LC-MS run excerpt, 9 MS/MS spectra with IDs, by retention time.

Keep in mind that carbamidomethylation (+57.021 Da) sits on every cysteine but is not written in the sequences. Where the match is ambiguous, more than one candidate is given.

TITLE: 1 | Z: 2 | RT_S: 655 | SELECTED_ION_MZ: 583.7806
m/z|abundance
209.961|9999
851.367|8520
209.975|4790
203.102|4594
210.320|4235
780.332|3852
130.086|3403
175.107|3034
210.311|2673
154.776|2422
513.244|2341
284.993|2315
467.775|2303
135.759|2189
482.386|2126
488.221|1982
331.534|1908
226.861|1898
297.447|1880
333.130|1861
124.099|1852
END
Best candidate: TTIASDSDGATK (90%)
What each peak is: 130.09 y1-NH3 | 175.11 a2 | 203.10 b2 | 780.33 y8 | 851.37 y9

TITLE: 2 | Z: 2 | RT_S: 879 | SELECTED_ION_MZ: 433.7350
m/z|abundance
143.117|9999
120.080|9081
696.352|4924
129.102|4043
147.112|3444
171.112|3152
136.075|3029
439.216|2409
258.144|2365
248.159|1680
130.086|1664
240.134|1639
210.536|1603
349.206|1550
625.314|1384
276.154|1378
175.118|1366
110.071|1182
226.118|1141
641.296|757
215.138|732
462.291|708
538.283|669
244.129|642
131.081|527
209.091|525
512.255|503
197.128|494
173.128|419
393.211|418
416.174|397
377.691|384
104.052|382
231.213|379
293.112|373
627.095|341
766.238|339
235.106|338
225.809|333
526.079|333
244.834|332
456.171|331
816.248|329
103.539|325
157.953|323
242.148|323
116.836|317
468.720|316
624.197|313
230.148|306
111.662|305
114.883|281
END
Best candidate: AVASVYEK (99%)
What each peak is: 129.10 y1-H2O | 130.09 y1-NH3 | 136.08 immonium Y | 143.12 a2 | 147.11 y1 | 171.11 b2 | 242.15 b3 | 258.14 y2-H2O | 276.15 y2 | 293.11 int(YE) | 439.22 y3 | 538.28 y4 | 625.31 y5 | 696.35 y6

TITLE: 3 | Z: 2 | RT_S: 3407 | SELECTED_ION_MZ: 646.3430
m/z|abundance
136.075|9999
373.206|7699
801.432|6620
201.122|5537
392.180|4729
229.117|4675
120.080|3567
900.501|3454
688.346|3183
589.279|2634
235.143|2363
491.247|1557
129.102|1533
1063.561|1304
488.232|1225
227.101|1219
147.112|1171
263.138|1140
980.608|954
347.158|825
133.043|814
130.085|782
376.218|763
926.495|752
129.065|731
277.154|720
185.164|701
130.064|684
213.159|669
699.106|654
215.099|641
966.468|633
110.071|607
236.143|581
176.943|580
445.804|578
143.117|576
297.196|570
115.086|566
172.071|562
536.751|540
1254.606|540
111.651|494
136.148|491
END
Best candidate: DLYVLVTDPEK (99%)
What each peak is: 129.10 y1-H2O | 130.09 y1-NH3 | 136.08 immonium Y | 147.11 y1 | 185.16 int(VL-CO) | 201.12 a2 | 213.16 int(VL) | 227.10 int(PE) | 229.12 b2 | 235.14 int(YV-CO) | 263.14 int(YV) | 277.15 int(LY) | 373.21 y3 | 376.22 int(LYV) | 392.18 b3 | 488.23 y4 | 491.25 b4 | 589.28 y5 | 688.35 y6 | 801.43 y7 | 900.50 y8 | 1063.56 y9

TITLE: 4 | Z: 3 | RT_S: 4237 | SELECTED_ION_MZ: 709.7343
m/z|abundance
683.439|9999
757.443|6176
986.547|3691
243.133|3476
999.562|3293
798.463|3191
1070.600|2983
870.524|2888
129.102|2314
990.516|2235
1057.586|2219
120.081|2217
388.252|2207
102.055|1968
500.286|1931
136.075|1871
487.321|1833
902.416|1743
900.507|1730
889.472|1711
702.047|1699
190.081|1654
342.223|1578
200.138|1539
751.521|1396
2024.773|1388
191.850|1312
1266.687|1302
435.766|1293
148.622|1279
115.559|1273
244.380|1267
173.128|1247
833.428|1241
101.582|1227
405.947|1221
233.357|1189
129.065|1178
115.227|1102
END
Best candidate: KDLSTIVLEAASTDPVVQLK (90%)
What each peak is: 102.06 immonium E | 129.10 y1-H2O | 243.13 int(LE) | 342.22 y6++ | 388.25 y3 | 435.77 b8++ | 487.32 y4 | 500.29 b9++ | 683.44 y6 | 757.44 b7 | 798.46 y7 | 870.52 b8 | 986.55 y9 | 999.56 b9 | 1057.59 y10 | 1070.60 b10

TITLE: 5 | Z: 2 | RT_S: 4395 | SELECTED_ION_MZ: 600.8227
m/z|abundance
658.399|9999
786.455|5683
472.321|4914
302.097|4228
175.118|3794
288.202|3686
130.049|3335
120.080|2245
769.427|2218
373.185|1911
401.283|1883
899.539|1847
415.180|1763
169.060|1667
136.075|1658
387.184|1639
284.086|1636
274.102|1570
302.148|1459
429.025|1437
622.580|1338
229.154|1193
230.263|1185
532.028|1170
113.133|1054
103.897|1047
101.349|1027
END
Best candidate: (+42.01)-SGDLQWAIIR (99%)
What each peak is: 130.05 b1 | 169.06 b2-H2O | 175.12 y1 | 274.10 a3 | 284.09 b3-H2O | 288.20 y2 | 302.10 b3 | 387.18 a4 | 401.28 y3 | 415.18 b4 | 472.32 y4 | 658.40 y5 | 769.43 y6-NH3 | 786.46 y6 | 899.54 y7

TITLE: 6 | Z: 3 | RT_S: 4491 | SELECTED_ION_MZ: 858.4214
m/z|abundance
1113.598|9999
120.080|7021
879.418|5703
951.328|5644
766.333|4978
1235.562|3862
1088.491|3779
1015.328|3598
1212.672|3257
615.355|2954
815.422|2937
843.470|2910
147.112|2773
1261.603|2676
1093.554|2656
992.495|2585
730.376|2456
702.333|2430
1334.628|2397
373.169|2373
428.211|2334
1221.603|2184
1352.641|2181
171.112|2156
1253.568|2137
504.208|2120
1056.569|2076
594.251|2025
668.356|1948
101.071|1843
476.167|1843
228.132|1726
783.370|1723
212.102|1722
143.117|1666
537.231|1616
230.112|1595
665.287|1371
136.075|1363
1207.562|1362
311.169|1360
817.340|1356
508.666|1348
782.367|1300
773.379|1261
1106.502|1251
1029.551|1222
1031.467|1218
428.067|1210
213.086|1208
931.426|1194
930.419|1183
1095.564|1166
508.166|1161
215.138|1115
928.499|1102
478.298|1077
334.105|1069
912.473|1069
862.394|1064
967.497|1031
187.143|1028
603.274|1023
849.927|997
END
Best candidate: EPENIHDLTGFVQTLLTQM(+15.99)QDK (90%)
What each peak is: 101.07 immonium Q | 120.08 immonium F | 147.11 y1 | 187.14 int(LT-CO) | 212.10 int(QT-H2O) | 215.14 int(LT) | 228.13 int(NI) | 230.11 int(QT) | 373.17 y3-NH3 | 537.23 y4 | 665.29 y5 | 702.33 y6-CH4SO | 766.33 y6 | 782.37 b14-H2O++ | 815.42 y7-CH4SO | 817.34 b7-H2O | 862.39 y7-NH3 | 879.42 y7 | 928.50 y8-CH4SO | 930.42 b8-H2O | 931.43 b8-H2O iso1 | 992.50 y8 | 1029.55 y9-CH4SO | 1031.47 b9-H2O | 1088.49 b10-H2O | 1093.55 y9 | 1106.50 b10 | 1221.60 y10 | 1235.56 b11-H2O | 1253.57 b11 | 1334.63 b12-H2O | 1352.64 b12

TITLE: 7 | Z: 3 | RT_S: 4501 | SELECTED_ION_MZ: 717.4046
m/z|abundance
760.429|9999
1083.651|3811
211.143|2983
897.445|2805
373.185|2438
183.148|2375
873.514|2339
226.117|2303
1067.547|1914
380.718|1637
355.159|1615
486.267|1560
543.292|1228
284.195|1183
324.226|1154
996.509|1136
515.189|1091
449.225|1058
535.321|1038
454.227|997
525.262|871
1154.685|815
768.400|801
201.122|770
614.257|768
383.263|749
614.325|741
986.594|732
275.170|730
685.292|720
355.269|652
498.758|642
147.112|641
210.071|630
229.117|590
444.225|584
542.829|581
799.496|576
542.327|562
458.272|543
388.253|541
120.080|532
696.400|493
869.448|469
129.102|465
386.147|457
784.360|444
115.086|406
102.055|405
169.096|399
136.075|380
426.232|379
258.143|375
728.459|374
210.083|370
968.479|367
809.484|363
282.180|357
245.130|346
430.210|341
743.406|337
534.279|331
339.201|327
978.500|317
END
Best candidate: LGLVCPQEVAPLLPQFIQK (99%)
What each peak is: 102.06 immonium E | 120.08 immonium F | 129.10 y1-H2O | 147.11 y1 | 169.10 int(AP) | 183.15 int(PL-CO) | 201.12 int(EV-CO) | 211.14 int(PL) | 226.12 int(PQ) | 229.12 int(EV) | 258.14 y2-NH3 | 275.17 y2 | 282.18 int(APL) | 284.20 b3 | 324.23 int(PLL) | 339.20 int(LPQ) | 355.16 int(PQE) | 355.27 a4 | 373.19 int(LVC) | 380.72 y6++ | 383.26 b4 | 386.15 int(CPQ) | 388.25 y3 | 430.21 int(GLVC) | 454.23 int(PQEV) | 486.27 int(LPQF) | 515.19 int(CPQE) | 525.26 int(PQEVA) | 535.32 y4 | 542.33 y9++ | 542.83 y9++ iso1 | 543.29 b5 | 614.33 int(PQFIQ) | 696.40 int(PLLPQF) | 743.41 y6-NH3 | 760.43 y6 | 768.40 b7 | 869.45 a8 | 873.51 y7 | 897.45 b8 | 978.50 b9-H2O | 986.59 y8 | 996.51 b9 | 1067.55 b10 | 1083.65 y9 | 1154.69 y10

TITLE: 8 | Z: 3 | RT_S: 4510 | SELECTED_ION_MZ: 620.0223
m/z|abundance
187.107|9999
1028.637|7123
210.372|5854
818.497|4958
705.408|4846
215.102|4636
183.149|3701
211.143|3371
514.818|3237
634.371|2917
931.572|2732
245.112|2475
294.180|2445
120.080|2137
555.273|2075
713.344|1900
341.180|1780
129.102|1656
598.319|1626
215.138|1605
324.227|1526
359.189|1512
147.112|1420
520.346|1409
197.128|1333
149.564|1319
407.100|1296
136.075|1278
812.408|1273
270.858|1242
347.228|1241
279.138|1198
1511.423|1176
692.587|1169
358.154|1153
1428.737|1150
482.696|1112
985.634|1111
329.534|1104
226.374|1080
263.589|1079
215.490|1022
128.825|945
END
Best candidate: DVTGTVASVPLIASSIISK (90%)
What each peak is: 129.10 y1-H2O | 147.11 y1 | 183.15 int(PL-CO) | 187.11 a2 | 197.13 int(VP) | 211.14 int(PL) | 215.10 b2 | 324.23 int(PLI) | 347.23 y3 | 359.19 int(VTGT) | 514.82 y10++ | 555.27 b6-H2O | 634.37 y6 | 705.41 y7 | 713.34 b8-H2O | 812.41 b9-H2O | 818.50 y8 | 931.57 y9 | 1028.64 y10

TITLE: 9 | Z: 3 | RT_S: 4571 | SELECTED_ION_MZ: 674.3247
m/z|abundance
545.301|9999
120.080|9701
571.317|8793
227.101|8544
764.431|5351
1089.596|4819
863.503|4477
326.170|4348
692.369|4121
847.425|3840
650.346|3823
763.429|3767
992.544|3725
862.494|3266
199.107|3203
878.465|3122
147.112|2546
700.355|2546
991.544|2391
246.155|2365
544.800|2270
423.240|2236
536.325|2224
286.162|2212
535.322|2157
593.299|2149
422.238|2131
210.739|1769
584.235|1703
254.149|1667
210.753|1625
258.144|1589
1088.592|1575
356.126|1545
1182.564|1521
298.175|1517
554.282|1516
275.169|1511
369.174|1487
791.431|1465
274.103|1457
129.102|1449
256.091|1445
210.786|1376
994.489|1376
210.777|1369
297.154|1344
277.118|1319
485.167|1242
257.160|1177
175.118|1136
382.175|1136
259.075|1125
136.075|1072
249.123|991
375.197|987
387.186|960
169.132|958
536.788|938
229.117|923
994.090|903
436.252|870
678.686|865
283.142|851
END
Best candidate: DGTIAYFASTFFEPVEAR (99%)
What each peak is: 120.08 immonium F | 136.08 immonium Y | 175.12 y1 | 246.16 y2 | 256.09 b3-H2O | 274.10 b3 | 286.16 y5++ | 326.17 int(EPV) | 369.17 b4-H2O | 375.20 y3 | 382.18 int(AYF) | 387.19 b4 | 554.28 y5-NH3 | 571.32 y5 | 700.36 y6 | 847.43 y7 | 994.49 y8 | 1182.56 y10

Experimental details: The sample analysed here came from Actinia fragacea. The sample: extract: SDT buffer protein extract, trypsin digest. Proteins were subjected to digestion with trypsin. The instrument in this experiment was Q Exactive HF.